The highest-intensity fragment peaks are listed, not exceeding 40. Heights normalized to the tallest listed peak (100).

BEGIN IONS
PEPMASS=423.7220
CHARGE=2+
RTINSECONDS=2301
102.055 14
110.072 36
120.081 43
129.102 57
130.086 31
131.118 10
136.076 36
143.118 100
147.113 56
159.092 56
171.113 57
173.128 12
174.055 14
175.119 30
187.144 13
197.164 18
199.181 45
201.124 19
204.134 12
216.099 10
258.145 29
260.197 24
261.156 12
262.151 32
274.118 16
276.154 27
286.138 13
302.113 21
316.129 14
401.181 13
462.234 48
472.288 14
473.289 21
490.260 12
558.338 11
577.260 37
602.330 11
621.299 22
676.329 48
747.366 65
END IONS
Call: VAVDWEK
Reliability: confident
Mods: none; Calculated mass: 845.4283 Da; Precursor mass error: +1.3 ppm; Explained intensity: 61%; Cleavages seen: 6 of 6; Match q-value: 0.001; Taxon: Drosophila melanogaster; Precursor neutral mass: 845.429 Da
Matched peaks:
102.06 Imm-E
129.10 y1-H2O
130.09 y1-NH3
143.12 a2
147.11 y1
159.09 Imm-W
171.11 b2
258.15 y2-H2O
274.12 int. DW-CO
276.15 y2
286.14 int. AVD
302.11 int. DW
316.13 int. WE
401.18 int. VDW
462.23 y3
577.26 y4
676.33 y5
747.37 y6

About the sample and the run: Material from Drosophila melanogaster was analysed. For digestion, trypsin was used. Instrument = Q Exactive; fragmentation = HCD.